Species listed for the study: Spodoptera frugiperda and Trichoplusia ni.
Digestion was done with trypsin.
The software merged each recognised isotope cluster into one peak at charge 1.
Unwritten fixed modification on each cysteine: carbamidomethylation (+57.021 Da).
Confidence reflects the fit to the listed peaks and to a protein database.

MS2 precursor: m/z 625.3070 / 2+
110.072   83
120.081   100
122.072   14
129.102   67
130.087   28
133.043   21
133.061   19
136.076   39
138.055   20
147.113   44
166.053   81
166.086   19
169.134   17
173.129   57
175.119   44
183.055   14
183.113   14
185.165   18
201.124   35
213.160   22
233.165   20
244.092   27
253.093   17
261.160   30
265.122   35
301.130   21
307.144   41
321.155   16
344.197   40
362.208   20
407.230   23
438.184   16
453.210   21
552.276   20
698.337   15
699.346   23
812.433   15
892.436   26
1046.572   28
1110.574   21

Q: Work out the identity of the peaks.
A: 147.11 y1, 307.14 y2, 438.18 y3, 698.34 y5, 201.12 b2, 453.21 b4, 552.28 b5, 699.35 b6, 812.43 b7, 129.10 y1-H2O, 130.09 y1-NH3, 183.11 b2-H2O, 173.13 a2, 233.17 internal-FL-CO, 253.09 internal-DH, 261.16 internal-FL, 110.07 immonium H, 120.08 immonium F, 133.04 immonium C(cam)

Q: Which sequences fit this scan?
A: SLDHVFLMCK
Match probability: 0.99

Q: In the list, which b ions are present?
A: b2, b4, b5, b6 and b7.

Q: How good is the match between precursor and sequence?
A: Against the calculated m/z of 625.3070, the error is 0.0 ppm.

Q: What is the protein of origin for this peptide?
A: RNA helicase (SFRICE_031634, A0A2H1WIX0, Spodoptera frugiperda), residues 684 to 693; it is shared, with other genes numbering 1.